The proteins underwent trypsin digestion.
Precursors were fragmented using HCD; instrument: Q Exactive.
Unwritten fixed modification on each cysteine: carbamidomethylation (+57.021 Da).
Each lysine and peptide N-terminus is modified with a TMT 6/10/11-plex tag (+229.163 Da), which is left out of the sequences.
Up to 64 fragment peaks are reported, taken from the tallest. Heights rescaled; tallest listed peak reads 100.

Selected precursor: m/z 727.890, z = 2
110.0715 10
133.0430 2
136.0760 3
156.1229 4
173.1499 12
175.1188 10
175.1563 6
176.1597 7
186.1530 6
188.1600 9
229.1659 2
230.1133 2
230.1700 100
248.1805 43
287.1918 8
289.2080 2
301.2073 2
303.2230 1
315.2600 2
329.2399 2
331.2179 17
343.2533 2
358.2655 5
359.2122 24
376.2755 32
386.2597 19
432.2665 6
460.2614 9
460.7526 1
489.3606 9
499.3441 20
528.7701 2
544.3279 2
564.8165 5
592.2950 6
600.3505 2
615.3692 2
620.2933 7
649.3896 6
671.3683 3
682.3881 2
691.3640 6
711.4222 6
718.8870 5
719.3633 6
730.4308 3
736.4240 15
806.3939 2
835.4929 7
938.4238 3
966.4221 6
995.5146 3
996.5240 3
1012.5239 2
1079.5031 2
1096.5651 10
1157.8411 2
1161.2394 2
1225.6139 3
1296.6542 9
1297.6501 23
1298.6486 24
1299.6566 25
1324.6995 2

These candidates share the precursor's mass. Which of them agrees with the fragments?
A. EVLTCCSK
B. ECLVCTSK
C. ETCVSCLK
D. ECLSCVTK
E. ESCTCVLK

C, peptide ETCVSCLK. The counts of b and y ions that match are 4 for A, 4 for B, 14 for C, 6 for D and 6 for E.

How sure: confident
What each peak is:
- y1, 376.2755
- y2, 489.3606
- y3, 649.3896
- y4, 736.4240
- y5, 835.4929
- y6, 995.5146
- y7, 1096.5651
- b1, 359.2122
- b2, 460.2614
- b3, 620.2933
- b4, 719.3633
- b5, 806.3939
- b6, 966.4221
- b7, 1079.5031
- y1-H2O, 358.2655
- a1, 331.2179
- a2, 432.2665
- a3, 592.2950
- a4, 691.3640
- a6, 938.4238
- precursor-H2O++, 718.8870
- imm. C(cam), 133.0430
- cleaved tag, 230.1700
- y6 isotope, 996.5240